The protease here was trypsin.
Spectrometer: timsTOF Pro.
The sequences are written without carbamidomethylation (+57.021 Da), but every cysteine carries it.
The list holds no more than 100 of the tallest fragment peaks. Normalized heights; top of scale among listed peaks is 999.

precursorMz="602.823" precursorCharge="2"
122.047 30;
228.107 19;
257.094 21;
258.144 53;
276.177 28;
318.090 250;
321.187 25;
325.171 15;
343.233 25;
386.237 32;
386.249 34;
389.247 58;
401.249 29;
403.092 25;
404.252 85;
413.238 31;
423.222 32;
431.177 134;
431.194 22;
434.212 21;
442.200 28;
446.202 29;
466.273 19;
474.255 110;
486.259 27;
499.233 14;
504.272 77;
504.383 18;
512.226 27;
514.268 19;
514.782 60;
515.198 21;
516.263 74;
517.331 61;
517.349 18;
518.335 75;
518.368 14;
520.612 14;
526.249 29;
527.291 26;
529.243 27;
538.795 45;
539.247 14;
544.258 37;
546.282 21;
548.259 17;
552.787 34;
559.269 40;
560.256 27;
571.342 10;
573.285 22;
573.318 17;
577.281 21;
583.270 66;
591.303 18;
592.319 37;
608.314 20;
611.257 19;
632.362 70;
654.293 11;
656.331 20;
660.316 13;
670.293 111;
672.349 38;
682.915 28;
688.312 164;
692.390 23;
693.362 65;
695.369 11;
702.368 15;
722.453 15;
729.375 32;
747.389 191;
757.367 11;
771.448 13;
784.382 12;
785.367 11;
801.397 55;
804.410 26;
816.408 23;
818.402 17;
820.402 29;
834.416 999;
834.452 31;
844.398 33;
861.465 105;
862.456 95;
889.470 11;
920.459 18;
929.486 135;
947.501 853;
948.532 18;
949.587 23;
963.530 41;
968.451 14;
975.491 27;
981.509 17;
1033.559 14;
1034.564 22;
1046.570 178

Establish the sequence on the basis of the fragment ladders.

Precursor m/z = 602.823, charge = 2+, neutral mass = 1203.631 Da.

y ladder (C-terminus first), start = water + proton (19.018):
y? 404.252: +385.234 = an unassigned stretch
y? 517.331: +113.079 = L/I
y? 632.362: +115.031 = D
y? 747.389: +115.027 = D
y? 834.416: +87.027 = S
y? 947.501: +113.085 = L/I
y? 1046.570: +99.069 = V
From: last y ion; to: whole peptide (MH+); difference: 158.07 = a gap that fits A + S, or G + T (order open)

The b series is read from the N-terminus and starts from a proton (1.007):
b? 258.144: +257.137 = a gap that fits E + K, or R + T (order open)
b? 573.285: +315.141 = a gap that fits E + W (order open)
b? 688.312: +115.027 = D
b? 801.397: +113.085 = L/I
b? 929.486: +128.089 = K
End of the b ladder to MH+ - H2O: 257.14 = a gap that fits E + K, or R + T (order open)

Sequence with mass gaps: [158.07]VLSDDLK[257.14]. Each L may be isoleucine.

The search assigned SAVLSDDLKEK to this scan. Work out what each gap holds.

158.07: SA, 158.069 by calculation
257.14: EK, 257.138 by calculation
Whole peptide: calculated 1203.635 Da, measured 1203.631.

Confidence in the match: 99%
Explained peaks: 258.14 (b3), 318.09 (int(SDD)), 386.24 (y3-H2O), 404.25 (y3), 431.18 (int(LSDD)), 474.26 (y8(2+)), 514.78 (y9-H2O(2+)), 517.33 (y4), 573.29 (b6), 632.36 (y5), 660.32 (a7), 670.29 (b7-H2O), 688.31 (b7), 729.38 (y6-H2O), 747.39 (y6), 801.40 (b8), 816.41 (y7-H2O), 834.42 (y7), 929.49 (b9), 947.50 (y8), 1046.57 (y9)